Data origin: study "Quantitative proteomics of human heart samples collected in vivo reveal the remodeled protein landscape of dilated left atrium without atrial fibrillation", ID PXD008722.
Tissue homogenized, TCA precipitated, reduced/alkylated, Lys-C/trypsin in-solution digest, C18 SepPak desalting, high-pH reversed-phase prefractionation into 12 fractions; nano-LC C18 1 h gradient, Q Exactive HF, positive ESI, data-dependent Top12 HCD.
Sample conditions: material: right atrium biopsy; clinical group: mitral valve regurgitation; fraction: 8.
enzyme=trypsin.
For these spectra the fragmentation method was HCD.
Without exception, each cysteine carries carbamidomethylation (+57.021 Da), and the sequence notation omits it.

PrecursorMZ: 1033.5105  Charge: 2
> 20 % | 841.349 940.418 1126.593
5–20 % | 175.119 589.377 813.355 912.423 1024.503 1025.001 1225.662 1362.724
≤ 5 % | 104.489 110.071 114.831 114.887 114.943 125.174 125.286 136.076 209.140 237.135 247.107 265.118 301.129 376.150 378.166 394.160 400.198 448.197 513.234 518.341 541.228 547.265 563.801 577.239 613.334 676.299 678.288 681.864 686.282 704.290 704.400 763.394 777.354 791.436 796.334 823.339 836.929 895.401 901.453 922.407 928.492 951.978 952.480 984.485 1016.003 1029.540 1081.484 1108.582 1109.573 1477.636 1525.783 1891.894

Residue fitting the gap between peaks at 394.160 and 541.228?
The distance between the peaks is 147.068, which fits the residue mass of phenylalanine (F), 147.068.

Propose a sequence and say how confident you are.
{"YTEFYHVPTHSDASKKR": "99%"}

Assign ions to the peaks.
imm. H 110.071
imm. Y 136.076
y1 175.119
int(HV-CO) 209.140
int(HV) 237.135
b2-H2O 247.107
b2 265.118
int(YH) 301.129
b3-H2O 376.150
int(TEF) 378.166
b3 394.160
int(YHV) 400.198
int(FYH) 448.197
a4 513.234
y4 518.341
b4 541.228
int(FYHV) 547.265
y10^2+ 563.801
int(EFYH) 577.239
y5 589.377
y11^2+ 613.334
a5 676.299
y12^2+ 681.864
b5-H2O 686.282
b5 704.290
y6 704.400
y13^2+ 763.394
y7 791.436
a6 813.355
b6-H2O 823.339
y14^2+ 836.929
b6 841.349
y15^2+ 901.453
a7 912.423
b7-H2O 922.407
y8 928.492
b7 940.418
y16^2+ 951.978
parent-H2O^2+ 1024.503
parent-NH3^2+ 1025.001
y9 1029.540
y10-H2O 1108.582
y10-NH3 1109.573
y10 1126.593
y11 1225.662
y12 1362.724
b12 1477.636
y13 1525.783
b16 1891.894

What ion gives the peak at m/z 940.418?
m/z 940.418 corresponds to b7, i.e. the first 7 residues (YTEFYHV), charge 1+.

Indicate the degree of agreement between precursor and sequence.
The error is +2.3 ppm, given a calculated m/z of 1033.5081.

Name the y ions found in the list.
y1, y4, y5, y6, y7, y8, y9, y10, y11, y12, y13, y14, y15 and y16.

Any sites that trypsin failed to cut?
2 altogether: after K15 and K16.